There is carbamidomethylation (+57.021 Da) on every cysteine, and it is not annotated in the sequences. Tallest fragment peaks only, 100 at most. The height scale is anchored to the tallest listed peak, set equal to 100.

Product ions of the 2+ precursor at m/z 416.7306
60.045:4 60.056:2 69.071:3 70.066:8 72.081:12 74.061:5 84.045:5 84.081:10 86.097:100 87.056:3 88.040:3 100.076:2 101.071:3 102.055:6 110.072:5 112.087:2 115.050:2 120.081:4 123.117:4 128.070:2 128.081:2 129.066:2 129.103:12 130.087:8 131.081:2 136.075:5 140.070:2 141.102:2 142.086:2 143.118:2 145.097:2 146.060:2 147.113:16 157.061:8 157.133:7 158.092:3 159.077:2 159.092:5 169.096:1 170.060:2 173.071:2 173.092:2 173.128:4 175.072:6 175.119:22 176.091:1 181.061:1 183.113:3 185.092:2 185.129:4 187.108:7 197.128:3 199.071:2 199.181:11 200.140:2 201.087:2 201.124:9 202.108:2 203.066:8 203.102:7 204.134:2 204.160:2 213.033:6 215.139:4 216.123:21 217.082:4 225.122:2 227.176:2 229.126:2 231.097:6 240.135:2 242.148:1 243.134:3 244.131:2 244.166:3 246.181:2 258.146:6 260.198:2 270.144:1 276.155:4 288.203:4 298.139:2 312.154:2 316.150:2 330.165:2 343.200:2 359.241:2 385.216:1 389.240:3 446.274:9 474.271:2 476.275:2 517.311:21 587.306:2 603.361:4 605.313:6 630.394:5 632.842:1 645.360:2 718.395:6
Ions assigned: y1 +R (175.119) | y3 +IA (359.241) | y4 +S (446.274) | y5 +A (517.311) | y6 +I (630.394) | b2 +SD (203.066) | b3 +I (316.150) | b6 +ASI (587.306) | y1-NH3 (158.092) | b3-H2O (298.139) | a1 (60.045) | a2 (175.072) | int ASIA (343.200) | imm(L/I) (86.097) | imm(D) (88.040) | imm(R-NH3) (112.087)
Top candidate: SDIASIAR
Probability correct: 99%
Close rivals: n/a
Mods: none
Monoisotopic mass: 831.4450 Da
Explained intensity: 37%
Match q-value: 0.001
Protein match: Aldehyde dehydrogenase domain-containing protein (alh-10, Q18822)
Species: Caenorhabditis elegans
Precursor neutral mass: 831.447 Da

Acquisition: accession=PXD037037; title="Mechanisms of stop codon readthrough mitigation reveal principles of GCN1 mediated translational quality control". Organisms in this study: Caenorhabditis elegans and Homo sapiens. The peptides come from proteins digested with trypsin. Mass spectrometer: Q Exactive HF. Fragmentation method: HCD.